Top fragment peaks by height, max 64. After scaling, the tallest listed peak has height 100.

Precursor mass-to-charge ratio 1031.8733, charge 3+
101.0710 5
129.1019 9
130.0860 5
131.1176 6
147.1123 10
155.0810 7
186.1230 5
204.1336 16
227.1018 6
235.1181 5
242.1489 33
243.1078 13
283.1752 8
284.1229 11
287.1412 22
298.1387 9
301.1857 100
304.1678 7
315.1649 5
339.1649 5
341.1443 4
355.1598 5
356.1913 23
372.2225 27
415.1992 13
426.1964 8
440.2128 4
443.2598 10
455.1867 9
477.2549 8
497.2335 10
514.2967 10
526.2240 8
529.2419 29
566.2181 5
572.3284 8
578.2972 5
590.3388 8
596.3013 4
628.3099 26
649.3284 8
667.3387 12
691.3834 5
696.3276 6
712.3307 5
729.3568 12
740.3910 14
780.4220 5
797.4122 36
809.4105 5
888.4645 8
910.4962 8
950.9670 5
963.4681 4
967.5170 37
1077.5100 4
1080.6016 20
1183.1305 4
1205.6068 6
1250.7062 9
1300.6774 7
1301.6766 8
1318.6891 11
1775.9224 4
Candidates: {"[Acetyl]-MLQNVTPHNKLPGEGNAGLLGLGPEAAAPGK": "high"}
Modified residues: acetylation on the N-terminus
Formula: C135H221N39O42S
Calculated monoisotopic mass: 3092.6077 Da
Explained intensity: 87%
Bonds covered: 22 of 30
Source protein: Bromodomain-containing protein 2 (BRD2, P25440)
Residues: 1-31
Organism: Homo sapiens
Observed mass: 3092.598 Da
Labelled peaks:
immonium Q	101.0710
y1-H2O	129.1019
y1-NH3	130.0860
y1	147.1123
internal PG	155.0810
y2-H2O	186.1230
y2	204.1336
internal PE	227.1018
internal PH	235.1181
internal LQ	242.1489
internal QN	243.1078
y3-H2O	283.1752
internal PGE	284.1229
b2	287.1412
internal PEA	298.1387
y3	301.1857
internal NVT	315.1649
internal PGEG	341.1443
internal GPEA	355.1598
internal LQN	356.1913
y4	372.2225
b3	415.1992
internal PEAAA	440.2128
y5	443.2598
internal PGEGN	455.1867
internal PHNK	477.2549
y6	514.2967
internal PGEGNA	526.2240
b4	529.2419
internal PHNKL	590.3388
b5	628.3099
b6-NH3	712.3307
b6	729.3568
y8	740.3910
y9	797.4122
y20++	888.4645
y10	910.4962
b18++	950.9670
b8	963.4681
y11	967.5170
b9	1077.5100
y12	1080.6016
y25++	1183.1305
b10	1205.6068
y14	1250.7062
b11-H2O	1300.6774
b11-H2O 13C	1301.6766
b11	1318.6891
y20	1775.9224

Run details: The biological source of the sample is Homo sapiens. The sample was digested using trypsin. Fragmentation by HCD.